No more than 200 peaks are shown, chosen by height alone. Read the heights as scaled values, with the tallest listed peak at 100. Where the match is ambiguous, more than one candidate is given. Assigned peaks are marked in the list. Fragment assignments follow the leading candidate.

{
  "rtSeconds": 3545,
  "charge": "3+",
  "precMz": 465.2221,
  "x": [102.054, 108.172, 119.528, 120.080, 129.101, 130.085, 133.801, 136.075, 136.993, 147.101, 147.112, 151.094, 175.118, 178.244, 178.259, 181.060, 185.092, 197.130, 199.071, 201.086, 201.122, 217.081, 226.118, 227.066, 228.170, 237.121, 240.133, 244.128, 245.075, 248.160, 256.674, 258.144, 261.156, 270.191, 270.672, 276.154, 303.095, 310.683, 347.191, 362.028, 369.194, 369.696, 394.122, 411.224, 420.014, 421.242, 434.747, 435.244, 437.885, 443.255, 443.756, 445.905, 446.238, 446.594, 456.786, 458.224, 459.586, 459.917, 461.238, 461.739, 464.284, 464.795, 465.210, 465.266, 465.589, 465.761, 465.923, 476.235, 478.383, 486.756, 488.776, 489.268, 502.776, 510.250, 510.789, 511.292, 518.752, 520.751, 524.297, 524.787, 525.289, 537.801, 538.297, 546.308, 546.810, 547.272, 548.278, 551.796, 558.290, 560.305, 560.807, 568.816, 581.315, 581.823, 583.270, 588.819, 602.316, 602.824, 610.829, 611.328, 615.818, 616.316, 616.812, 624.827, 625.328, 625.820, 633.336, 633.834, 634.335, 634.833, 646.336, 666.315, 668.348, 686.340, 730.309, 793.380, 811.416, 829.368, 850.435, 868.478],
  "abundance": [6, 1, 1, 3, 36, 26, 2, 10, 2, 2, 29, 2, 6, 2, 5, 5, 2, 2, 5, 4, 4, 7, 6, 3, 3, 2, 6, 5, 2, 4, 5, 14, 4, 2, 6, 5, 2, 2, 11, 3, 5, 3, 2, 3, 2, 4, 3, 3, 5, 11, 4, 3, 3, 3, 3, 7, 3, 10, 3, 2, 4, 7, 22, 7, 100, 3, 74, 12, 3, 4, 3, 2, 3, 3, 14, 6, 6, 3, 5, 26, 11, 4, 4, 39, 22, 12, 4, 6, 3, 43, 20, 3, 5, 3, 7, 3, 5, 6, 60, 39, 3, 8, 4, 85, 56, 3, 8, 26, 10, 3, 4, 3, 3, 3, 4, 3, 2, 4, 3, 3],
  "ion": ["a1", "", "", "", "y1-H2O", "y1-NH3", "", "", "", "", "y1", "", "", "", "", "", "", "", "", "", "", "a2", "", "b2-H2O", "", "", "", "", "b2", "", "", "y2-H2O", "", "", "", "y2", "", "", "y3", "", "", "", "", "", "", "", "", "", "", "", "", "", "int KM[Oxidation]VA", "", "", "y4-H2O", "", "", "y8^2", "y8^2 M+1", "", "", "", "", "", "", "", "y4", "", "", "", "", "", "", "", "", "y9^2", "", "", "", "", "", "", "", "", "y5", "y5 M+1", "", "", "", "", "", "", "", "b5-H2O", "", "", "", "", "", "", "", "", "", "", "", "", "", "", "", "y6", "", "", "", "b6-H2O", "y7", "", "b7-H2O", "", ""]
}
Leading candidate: EDIDKM[Oxidation]VAEAEK (prob. 99%)
Monoisotopic mass: 1392.6443 Da
Bonds covered: 10 of 11
Observed mass: 1392.644 Da
Order not shown by the fragments: E1-D2

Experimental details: Conditions of this sample: organism: Saccharomyces cerevisiae. For digestion, trypsin was used. The experiment used HCD for fragmentation.